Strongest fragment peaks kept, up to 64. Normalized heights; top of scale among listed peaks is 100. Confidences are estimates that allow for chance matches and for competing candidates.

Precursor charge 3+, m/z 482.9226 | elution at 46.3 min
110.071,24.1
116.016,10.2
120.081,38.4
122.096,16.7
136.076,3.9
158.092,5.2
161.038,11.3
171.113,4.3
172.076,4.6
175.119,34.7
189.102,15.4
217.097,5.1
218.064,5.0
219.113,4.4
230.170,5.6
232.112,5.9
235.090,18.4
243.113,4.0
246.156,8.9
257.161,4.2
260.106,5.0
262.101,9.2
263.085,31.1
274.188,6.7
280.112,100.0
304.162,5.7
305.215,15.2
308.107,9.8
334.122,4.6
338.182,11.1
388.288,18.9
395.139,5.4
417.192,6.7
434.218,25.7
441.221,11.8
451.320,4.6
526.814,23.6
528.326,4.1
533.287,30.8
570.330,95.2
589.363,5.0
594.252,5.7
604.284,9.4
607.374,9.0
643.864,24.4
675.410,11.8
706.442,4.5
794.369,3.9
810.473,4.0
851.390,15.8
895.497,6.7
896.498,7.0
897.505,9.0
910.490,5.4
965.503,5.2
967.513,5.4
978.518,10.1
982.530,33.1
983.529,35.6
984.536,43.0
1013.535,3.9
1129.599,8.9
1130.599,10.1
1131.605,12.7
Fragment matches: y1 +R 175.119, y2 +V 274.188, y3 +C(+57.02) 434.218, y4 +V 533.287, y6^2+ +SK(+304.21) 526.814, y7^2+ +S 570.330, y8^2+ +F 643.864, b2 +C(+57.02)F 308.107, b3 +S 395.139, b6 +SK(+304.21)V 1013.535, y1-NH3 158.092, y2-NH3 257.161, y3-NH3 417.192, a2 280.112, VC(+57.02)-CO internal 232.112, VC(+57.02) internal 260.106, SSK(+304.21)-H2O internal 589.363, SSK(+304.21) internal 607.374, SSK(+304.21)V internal 706.442, immonium F 120.081, intact tag 305.215
Candidate sequences:
1) C(+57.02)FSSK(+304.21)VC(+57.02)VR	high
Theoretical neutral mass: 1445.7444 Da
Matched intensity: 49%
Bond coverage: 7 of 8
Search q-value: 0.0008
Source protein: NAD kinase 2, mitochondrial (Nadk2, Q8C5H8)
Location: 403-411
Taxon: Mus musculus
Measured neutral mass: 1445.746 Da

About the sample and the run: Species listed for the study: Acyrthosiphon pisum and Mus musculus. Peptides were generated by digestion with trypsin. Fragmentation: HCD.